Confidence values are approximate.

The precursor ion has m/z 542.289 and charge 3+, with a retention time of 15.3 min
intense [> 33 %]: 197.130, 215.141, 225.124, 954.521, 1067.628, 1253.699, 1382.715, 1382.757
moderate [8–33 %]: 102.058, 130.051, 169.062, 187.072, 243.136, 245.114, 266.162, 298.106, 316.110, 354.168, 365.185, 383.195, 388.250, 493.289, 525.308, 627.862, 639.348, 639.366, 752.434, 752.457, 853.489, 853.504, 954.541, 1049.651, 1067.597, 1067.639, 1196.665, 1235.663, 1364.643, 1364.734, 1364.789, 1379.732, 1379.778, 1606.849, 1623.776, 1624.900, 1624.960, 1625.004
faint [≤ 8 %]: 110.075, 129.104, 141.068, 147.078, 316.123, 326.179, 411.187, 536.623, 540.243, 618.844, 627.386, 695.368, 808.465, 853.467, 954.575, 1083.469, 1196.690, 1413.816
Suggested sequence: ELEGEITTLNHKLQ [99%]
Monoisotopic mass: 1623.8468 Da | Intensity explained: 55% | Backbone bonds with an ion: 11 of 13 | Protein's organism: Homo sapiens | Measured neutral mass: 1623.845 Da
Fragment ions:
ion	m/z
a1	102.058
y1-NH3	130.051
y1	147.078
int(EG-H2O)	169.062
int(EG)	187.072
a2	215.141
b2-H2O	225.124
b2	243.136
int(HK)	266.162
int(EGE-H2O)	298.106
int(EGE)	316.110
b3-H2O	354.168
y3	388.250
b4-H2O	411.187
int(LNHK)	493.289
y4	525.308
prec-NH3+++	536.623
b5-H2O	540.243
y11-NH3++	618.844
y5	639.366
y6	752.434
y7	853.489
y8	954.541
y9-H2O	1049.651
y9	1067.628
y10	1196.665
y11-H2O	1235.663
y11	1253.699
y12-H2O	1364.734
y12	1382.715

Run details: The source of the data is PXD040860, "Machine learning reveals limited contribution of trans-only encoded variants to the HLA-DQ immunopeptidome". Taxonomy: Homo sapiens. Protease digestion: not performed. The data come from TripleTOF 5600.